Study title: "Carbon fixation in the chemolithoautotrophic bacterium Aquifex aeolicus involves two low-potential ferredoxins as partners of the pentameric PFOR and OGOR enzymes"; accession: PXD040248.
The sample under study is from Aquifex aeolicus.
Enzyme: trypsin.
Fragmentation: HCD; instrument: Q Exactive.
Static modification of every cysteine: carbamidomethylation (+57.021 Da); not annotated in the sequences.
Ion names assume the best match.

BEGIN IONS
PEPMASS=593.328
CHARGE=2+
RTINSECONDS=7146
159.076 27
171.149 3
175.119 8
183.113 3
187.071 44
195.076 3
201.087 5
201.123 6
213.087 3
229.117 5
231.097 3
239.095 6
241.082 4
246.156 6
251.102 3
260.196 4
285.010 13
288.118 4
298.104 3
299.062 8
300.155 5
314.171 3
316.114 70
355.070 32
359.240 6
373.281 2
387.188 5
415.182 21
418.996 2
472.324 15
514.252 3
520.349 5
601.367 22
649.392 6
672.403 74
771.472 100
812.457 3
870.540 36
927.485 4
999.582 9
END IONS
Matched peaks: 175.119 = y1, 246.156 = y2, 359.240 = y3, 472.324 = y4, 601.367 = y5, 672.403 = y6, 771.472 = y7, 870.540 = y8, 999.582 = y9, 187.071 = b2, 316.114 = b3, 415.182 = b4, 514.252 = b5, 298.104 = b3-H2O, 159.076 = a2, 288.118 = a3, 387.188 = a4, 201.087 = internal AE, 201.123 = internal EV-CO, 229.117 = internal EV, 300.155 = internal AEV, 314.171 = internal AEI
Peptide candidates: {"DAEVVAEIIAR": "almost certain, 99%"}
Protein's organism: Aquifex aeolicus; Order not shown by the fragments: D1-A2